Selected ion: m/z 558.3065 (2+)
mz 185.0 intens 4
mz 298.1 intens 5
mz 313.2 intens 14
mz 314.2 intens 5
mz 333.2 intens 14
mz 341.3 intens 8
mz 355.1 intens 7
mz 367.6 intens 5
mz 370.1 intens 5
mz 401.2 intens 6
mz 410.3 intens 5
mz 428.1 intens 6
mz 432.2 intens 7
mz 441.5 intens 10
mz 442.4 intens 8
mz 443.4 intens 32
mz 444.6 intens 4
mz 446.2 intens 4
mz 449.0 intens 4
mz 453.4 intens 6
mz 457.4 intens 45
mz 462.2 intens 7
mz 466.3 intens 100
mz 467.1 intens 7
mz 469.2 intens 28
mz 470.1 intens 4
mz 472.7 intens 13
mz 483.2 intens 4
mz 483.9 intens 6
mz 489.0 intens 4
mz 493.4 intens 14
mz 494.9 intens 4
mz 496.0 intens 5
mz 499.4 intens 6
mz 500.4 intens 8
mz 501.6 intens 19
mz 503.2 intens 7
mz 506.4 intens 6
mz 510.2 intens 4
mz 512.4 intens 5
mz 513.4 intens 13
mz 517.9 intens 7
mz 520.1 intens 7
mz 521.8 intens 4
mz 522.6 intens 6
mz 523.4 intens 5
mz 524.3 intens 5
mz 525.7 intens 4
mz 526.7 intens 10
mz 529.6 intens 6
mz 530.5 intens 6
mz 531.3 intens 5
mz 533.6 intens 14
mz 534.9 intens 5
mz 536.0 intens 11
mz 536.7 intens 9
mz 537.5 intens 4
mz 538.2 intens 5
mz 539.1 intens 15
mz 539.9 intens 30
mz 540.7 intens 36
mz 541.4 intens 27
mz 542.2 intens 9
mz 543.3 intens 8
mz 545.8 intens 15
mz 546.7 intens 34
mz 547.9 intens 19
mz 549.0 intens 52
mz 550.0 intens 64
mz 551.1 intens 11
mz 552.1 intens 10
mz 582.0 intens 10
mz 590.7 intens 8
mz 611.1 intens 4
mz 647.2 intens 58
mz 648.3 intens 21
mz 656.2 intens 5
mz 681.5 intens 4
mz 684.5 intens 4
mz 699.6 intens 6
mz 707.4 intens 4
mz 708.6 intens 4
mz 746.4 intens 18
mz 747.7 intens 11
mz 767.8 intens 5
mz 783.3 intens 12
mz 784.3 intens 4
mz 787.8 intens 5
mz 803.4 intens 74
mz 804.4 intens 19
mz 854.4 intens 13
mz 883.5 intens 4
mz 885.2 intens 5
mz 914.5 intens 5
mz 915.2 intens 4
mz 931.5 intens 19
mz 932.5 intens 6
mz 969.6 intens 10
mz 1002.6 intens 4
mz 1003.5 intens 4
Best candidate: IAQGVSGAVADK
Estimated probability: 99%
Formula: C47H82N14O17 | Calculated monoisotopic mass: 1114.5982 Da | Mass error: +0.2 ppm | Explained intensity: 43% | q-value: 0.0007 | Protein's organism: Ceratopteris richardii | Neutral mass: 1114.598 Da | Order not shown by the fragments: S6-G7
Explained peaks: 185.0 [b2], 313.2 [b3], 333.2 [y3], 370.1 [b4], 432.2 [y4], 457.4 [y10-H2O(2+)], 466.3 [y10(2+)], 469.2 [b5], 470.1 [b5 iso1], 503.2 [y5], 538.2 [b6-H2O], 549.0 [p-H2O(2+)], 647.2 [y7], 648.3 [y7 iso1], 746.4 [y8], 783.3 [b9], 784.3 [b9 iso1], 803.4 [y9], 804.4 [y9 iso1], 854.4 [b10], 931.5 [y10], 932.5 [y10 iso1], 969.6 [b11], 1002.6 [y11]

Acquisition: The sample analysed here came from Ceratopteris richardii. Recorded for this sample: run type: fraction series; material: frond extract; extract: native extract, size exclusion chromatography. Peptides were produced with trypsin as the protease. Data acquired on Orbitrap Fusion. Expect fragment mass errors of up to 0.5 m/z.